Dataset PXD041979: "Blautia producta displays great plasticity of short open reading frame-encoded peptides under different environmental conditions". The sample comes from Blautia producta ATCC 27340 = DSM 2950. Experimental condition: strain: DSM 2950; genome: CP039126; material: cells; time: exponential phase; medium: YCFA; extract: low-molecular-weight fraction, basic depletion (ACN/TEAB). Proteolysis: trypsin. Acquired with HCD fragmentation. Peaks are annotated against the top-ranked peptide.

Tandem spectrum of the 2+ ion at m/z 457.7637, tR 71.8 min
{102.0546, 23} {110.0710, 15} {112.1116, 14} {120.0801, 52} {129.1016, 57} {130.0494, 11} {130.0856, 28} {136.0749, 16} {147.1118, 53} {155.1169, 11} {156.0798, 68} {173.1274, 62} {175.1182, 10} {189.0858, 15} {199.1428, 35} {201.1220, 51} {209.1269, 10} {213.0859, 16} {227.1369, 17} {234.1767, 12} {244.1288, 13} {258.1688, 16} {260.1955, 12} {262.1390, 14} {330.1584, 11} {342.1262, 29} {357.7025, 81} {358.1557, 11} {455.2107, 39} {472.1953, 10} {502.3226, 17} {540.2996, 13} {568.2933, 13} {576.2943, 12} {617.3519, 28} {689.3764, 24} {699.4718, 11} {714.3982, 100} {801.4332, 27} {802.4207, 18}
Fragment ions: imm(E) 102.05; y1-H2O 129.10; y1-NH3 130.09; y1 147.11; a2 173.13; b2 201.12; internal-PD 213.09; y2 260.20; internal-PDE 342.13; y6++ 357.70; internal-DEL 358.16; internal-PDEL 455.21; y4 502.32; internal-PDELL 568.29; y5 617.35; y6 714.40; y7 801.43
Candidate: LSPDELLK
Est. probability: 99%
PTMs: none; Bond coverage: 6 of 7; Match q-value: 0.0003; Protein: Metallophosphoesterase (GXM18_22965, A0ABX6JH12); Organism: Blautia producta; Observed mass: 913.513 Da; Order taken from the database: E5-L6